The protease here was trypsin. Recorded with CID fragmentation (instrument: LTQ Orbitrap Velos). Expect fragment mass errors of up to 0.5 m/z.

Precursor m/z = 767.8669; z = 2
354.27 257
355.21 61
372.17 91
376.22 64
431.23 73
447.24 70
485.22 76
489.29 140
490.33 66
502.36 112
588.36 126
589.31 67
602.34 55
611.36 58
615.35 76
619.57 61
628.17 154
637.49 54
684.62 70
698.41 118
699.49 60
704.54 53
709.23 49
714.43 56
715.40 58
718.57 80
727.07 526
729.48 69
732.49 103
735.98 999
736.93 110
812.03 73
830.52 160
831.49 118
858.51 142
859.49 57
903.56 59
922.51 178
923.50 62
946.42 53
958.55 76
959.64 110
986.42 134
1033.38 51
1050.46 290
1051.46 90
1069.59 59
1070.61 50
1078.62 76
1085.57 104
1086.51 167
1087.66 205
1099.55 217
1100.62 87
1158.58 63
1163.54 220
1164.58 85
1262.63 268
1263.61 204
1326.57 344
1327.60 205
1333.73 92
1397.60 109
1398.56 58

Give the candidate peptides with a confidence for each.
HAYLQC(+57.02)M(+15.99)LASYR(+6.02), probability 0.99

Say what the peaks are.
b3-18 at 354.27 | b3-18 isotope at 355.21 | b3 at 372.17 | y3 at 431.23 | y4 at 502.36 | y5 at 615.35 | y7 at 922.51 | y7 isotope at 923.50 | y8 at 1050.46 | y8 isotope at 1051.46 | b9-18 at 1086.51 | y9 at 1163.54 | y9 isotope at 1164.58 | y10 at 1326.57 | y10 isotope at 1327.60 | y11 at 1397.60 | y11 isotope at 1398.56

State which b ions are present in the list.
b3.

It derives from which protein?
Stalled ribosome sensor GCN1 (GCN1, Q92616), residues 444 to 455.

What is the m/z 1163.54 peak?
m/z 1163.54 is due to y9, that is, the last 9 residues (LQCMLASYR), charge 1+.